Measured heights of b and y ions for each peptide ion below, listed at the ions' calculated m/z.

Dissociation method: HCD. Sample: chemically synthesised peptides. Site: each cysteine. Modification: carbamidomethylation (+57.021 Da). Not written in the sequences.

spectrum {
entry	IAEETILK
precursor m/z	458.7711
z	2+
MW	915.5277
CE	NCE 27
147.113(5.17) y1
185.128(37.67) b2
260.197(8.30) y2
314.171(2.22) b3
366.711(0.19) y6^2
373.281(2.89) y3
402.229(1.56) y7^2
443.214(0.61) b4
474.329(7.29) y4
544.261(3.97) b5
603.371(12.57) y5
657.345(2.14) b6
732.414(81.49) y6
770.429(0.17) b7
803.451(100.00) y7
}

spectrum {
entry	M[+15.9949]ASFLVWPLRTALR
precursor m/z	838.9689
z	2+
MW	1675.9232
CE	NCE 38
175.119(100.00) y1
219.080(30.42) b2
306.112(7.09) b3
359.240(8.02) y3
413.767(13.31) y7^2
453.180(4.70) b4
460.288(11.16) y4
506.806(19.97) y8^2
556.340(9.94) y9^2
566.264(4.20) b5
612.882(7.26) y10^2
686.417(19.62) y11^2
729.933(17.02) y12^2
765.451(57.76) y13^2
826.526(22.38) y7
1012.605(17.70) y8
1111.673(7.03) y9
1224.758(3.82) y10
1458.858(4.68) y12
}

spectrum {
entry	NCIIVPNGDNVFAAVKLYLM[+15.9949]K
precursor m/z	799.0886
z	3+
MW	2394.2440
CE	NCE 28
147.113(0.66) y1
275.081(39.04) b2
294.148(2.89) y2
388.165(44.26) b3
407.232(1.87) y3
501.249(24.82) b4
570.296(2.40) y4
600.317(7.66) b5
683.380(1.23) y5
706.902(0.68) y12^2
792.926(1.64) y14^2
811.475(2.81) y6
849.948(2.40) y15^2
898.474(100.00) y16^2
910.543(1.75) y7
948.008(27.54) y17^2
981.580(1.60) y8
1004.550(15.08) y18^2
1052.617(2.49) y9
1061.093(5.78) y19^2
1199.686(3.59) y10
1412.797(0.90) y12
1795.941(0.81) y16
}

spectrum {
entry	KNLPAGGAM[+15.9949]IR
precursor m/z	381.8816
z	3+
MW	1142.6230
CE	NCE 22
175.119(14.54) y1
218.123(4.85) y3^2
227.145(35.62) b4^2
243.145(2.54) b2
253.641(16.87) y4^2
262.663(12.88) b5^2
282.152(29.37) y5^2
288.203(20.57) y2
291.174(11.72) b6^2
310.663(36.65) y6^2
319.685(4.75) b7^2
346.181(1.43) y7^2
355.203(3.76) b8^2
356.229(83.94) b3
394.708(15.28) y8^2
435.238(47.41) y3
451.250(2.52) y9^2
453.282(39.11) b4
506.276(28.30) y4
524.319(27.76) b5
563.297(34.91) y5
581.341(14.44) b6
620.318(100.00) y6
638.362(19.93) b7
691.356(16.83) y7
709.399(3.75) b8
788.408(0.98) y8
856.435(0.99) b9
}

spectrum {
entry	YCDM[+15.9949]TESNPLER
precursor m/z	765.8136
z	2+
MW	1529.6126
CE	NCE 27
175.119(24.24) y1
304.162(19.74) y2
324.101(77.78) b2
417.246(6.46) y3
439.128(42.55) b3
514.298(100.00) y4
546.753(2.84) y9^2
586.164(19.57) b4
604.267(4.61) y10^2
628.341(32.35) y5
684.282(42.48) y11^2
687.211(6.56) b5
715.373(81.05) y6
816.254(8.98) b6
844.416(60.94) y7
903.286(3.16) b7
945.464(70.46) y8
1017.329(9.83) b8
1092.499(26.51) y9
1114.382(1.00) b9
1207.526(98.39) y10
1227.466(1.94) b10
1356.508(2.19) b11
1367.557(5.74) y11
}